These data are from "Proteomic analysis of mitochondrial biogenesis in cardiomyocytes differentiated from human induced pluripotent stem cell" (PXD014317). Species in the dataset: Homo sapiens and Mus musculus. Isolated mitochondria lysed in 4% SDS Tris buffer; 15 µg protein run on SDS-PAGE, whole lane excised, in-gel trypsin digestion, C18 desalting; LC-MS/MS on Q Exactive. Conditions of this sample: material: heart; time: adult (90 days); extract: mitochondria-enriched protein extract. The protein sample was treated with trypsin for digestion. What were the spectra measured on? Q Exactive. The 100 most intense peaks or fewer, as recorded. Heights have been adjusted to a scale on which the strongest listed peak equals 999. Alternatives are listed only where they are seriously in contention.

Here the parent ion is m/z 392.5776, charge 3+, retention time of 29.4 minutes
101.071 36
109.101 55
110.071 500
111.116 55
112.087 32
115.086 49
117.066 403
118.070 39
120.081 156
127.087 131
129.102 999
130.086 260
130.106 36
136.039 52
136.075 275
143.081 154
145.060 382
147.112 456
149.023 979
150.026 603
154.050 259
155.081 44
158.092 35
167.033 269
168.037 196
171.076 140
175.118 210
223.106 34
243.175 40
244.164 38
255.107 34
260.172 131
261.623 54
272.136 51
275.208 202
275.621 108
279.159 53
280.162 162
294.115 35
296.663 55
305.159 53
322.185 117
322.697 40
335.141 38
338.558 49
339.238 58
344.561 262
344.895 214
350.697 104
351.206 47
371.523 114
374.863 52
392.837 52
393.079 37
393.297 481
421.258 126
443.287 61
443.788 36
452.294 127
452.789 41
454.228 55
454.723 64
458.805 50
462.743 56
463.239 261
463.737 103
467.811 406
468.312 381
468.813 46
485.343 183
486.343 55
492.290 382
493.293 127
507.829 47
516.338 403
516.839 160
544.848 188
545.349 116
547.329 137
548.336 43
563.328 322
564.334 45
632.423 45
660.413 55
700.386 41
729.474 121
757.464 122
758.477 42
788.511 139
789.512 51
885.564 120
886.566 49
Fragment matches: 147.11: y1 +K, 275.21: y2 +K, 485.34: y4 +PL, 243.18: y4^2, 467.81: y8^2, 516.34: y9^2 +P, 344.56: y9^3, 544.85: y10^2 +G, 145.06: b2 +SG, 296.66: b6^2, 129.10: y1-H2O, 130.09: y1-NH3, 507.83: y9-NH3^2, 117.07: a2, 339.24: internal PLK, 547.33: internal PPRPV, 660.41: internal PRPVPL, 112.09: imm R-NH3, 118.07: a2+i, 130.11: y1-H2O+i, 344.90: y9^3+i, 468.31: y8^2+i, 468.81: y8^2+2i, 486.34: y4+i, 516.84: y9^2+i, 545.35: y10^2+i, 548.34: internal PPRPV+i
Plausible peptides: {"SGPPRPVPLKK": 0.99}
Modified residues: none
Monoisotopic mass: 1174.7186 Da
Error: -6.5 ppm
Explained intensity: 40%
Cleavages seen: 7 of 10
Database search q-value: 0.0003
Protein: NADP-dependent malic enzyme, mitochondrial (Me3, Q8BMF3)
Organism: Mus musculus
Neutral mass: 1174.711 Da
Probably mixed in: SM[Oxidation]QNHAAVFR, charge 3, m/z 392.86; its peaks: 175.12: y1, 322.19: y2, 421.26: y3, 492.29: y4, 563.33: y5, 700.39: y6